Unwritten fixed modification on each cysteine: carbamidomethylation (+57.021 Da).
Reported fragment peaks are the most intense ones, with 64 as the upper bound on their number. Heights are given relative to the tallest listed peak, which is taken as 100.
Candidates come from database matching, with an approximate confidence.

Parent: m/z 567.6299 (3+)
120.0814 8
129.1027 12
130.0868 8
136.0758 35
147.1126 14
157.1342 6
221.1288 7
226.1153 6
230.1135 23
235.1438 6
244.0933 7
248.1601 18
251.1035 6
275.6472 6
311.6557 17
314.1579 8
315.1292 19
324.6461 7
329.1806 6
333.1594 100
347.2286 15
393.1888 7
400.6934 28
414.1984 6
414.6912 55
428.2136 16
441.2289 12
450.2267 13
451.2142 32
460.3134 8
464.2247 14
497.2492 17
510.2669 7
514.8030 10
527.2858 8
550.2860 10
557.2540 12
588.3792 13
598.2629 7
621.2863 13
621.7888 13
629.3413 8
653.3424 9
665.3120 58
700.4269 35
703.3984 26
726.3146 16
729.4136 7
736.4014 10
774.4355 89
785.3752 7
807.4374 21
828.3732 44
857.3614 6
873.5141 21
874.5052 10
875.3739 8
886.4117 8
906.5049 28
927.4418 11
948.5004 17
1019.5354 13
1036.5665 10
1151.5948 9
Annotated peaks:
333.1594 b6++
774.4355 y7+
665.3120 b6+
414.6912 b7++
828.3732 b7+
136.0758 Y immonium
451.2142 b4+
703.3984 y6+
315.1292 int. ADQ
248.1601 y2+
428.2136 int. ADQI
347.2286 y3+
464.2247 b8++
147.1126 y1+
621.7888 b11++ 13C
621.2863 b11++
1019.5354 y9-NH3+
557.2540 b10++
129.1027 y1-H2O+
927.4418 b8+
1036.5665 y9+
550.2860 b5+
1151.5948 y10+
460.3134 y4+
130.0868 y1-NH3+
314.1579 b3+
244.0933 int. DQ
324.6461 b6-NH3++
414.1984 int. VADQ
275.6472 b5++
Best hit: (+43.01)-GGRHVDYVADQIVTK
Confidence in the match: 0.99
PTMs: carbamylation on the N-terminus; Formula: C73H117N23O24; Precursor error: +2.2 ppm; Protein match: DNA topoisomerase 2-alpha (TOP2A, P11388); Precursor neutral mass: 1699.868 Da; Residues the ladder does not order: G1-R3

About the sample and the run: Biological source: Homo sapiens. Sample conditions: strain: U2OS; treatment: hydroxyurea; time: 24 h; extract: His10-SUMO-2 conjugate purification (denaturing). Proteins were cut into peptides with trypsin. Precursors were fragmented using HCD.